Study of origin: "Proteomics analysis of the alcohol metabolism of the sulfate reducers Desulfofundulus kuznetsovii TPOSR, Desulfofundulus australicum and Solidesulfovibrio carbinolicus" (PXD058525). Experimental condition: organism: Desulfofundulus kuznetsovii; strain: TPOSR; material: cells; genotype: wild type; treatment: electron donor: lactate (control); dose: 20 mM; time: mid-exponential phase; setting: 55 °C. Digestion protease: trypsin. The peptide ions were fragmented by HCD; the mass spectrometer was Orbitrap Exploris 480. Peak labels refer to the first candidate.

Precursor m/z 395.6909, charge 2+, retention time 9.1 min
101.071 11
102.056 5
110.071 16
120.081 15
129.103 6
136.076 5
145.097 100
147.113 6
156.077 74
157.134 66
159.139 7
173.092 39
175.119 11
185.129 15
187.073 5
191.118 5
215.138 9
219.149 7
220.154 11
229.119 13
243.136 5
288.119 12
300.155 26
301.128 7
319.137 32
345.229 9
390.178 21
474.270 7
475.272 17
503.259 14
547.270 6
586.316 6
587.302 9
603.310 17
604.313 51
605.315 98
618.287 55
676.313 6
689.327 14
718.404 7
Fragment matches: {"y1": 156.077, "y2": 319.137, "y3": 390.178, "y4": 503.259, "y5": 618.287, "y6": 689.327, "b2": 173.092, "b3": 288.119, "y2-18": 301.128, "a2": 145.097, "LA-28 internal": 157.134, "LA internal": 185.129, "AD internal": 187.073, "DL internal": 229.119, "ADL internal": 300.155, "imm(H)": 110.071, "imm(Y)": 136.076}
Peptide call: TADLAYH, confident
Modifications: none; Molecular formula: C35H51N9O12; Theoretical neutral mass: 789.3657 Da; Precursor mass error: +1.9 ppm; Explained intensity: 61%; Backbone bonds with an ion: 6 of 6; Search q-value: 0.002; Cleavage: one end was not made by the enzyme